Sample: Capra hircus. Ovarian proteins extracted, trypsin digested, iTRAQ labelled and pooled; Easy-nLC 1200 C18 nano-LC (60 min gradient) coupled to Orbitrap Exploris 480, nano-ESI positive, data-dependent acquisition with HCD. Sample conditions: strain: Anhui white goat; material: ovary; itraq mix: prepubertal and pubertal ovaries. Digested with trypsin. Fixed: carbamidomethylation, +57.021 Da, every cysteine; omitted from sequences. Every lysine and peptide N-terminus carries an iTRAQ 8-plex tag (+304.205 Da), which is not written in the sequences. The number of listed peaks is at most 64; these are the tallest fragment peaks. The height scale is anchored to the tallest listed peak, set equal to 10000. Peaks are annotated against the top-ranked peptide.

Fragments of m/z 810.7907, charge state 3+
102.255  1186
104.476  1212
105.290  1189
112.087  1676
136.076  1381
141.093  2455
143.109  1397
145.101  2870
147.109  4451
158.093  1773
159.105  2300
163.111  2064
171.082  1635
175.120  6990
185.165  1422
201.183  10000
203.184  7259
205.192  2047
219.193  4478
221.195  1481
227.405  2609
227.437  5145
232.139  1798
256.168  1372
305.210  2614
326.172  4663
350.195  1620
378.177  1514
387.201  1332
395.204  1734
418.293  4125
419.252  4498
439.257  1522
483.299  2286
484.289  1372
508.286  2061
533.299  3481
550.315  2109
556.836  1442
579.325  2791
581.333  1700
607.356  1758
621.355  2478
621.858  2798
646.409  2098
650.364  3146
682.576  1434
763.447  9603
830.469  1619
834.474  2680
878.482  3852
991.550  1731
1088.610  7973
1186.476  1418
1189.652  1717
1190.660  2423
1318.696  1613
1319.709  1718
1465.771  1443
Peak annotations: [(112.087, "imm. R-17"), (136.076, "imm. Y"), (158.093, "y1-17"), (175.120, "y1"), (232.139, "y2"), (256.168, "int. LAA"), (305.210, "intact tag"), (326.172, "int. PLD"), (378.177, "y3-17"), (395.204, "y3"), (419.252, "b1"), (439.257, "int. PLDL"), (483.299, "b3^2+"), (508.286, "y4"), (533.299, "b2"), (556.836, "b4^2+"), (579.325, "y5"), (581.333, "int. PLDLAA"), (621.355, "b5^2+"), (621.858, "b5^2+ isotope"), (650.364, "y6"), (763.447, "y7"), (834.474, "b9^2+"), (878.482, "y8"), (991.550, "y9"), (1088.610, "y10"), (1189.652, "y11"), (1190.660, "y11 isotope"), (1318.696, "y12"), (1319.709, "y12 isotope"), (1465.771, "y13")]
Peptide candidates:
1) NNKFETPLDLAALYGR, 99%
Elemental formula: C96[13C]14H176N28[15N]2O31; Observed mass: 2429.350 Da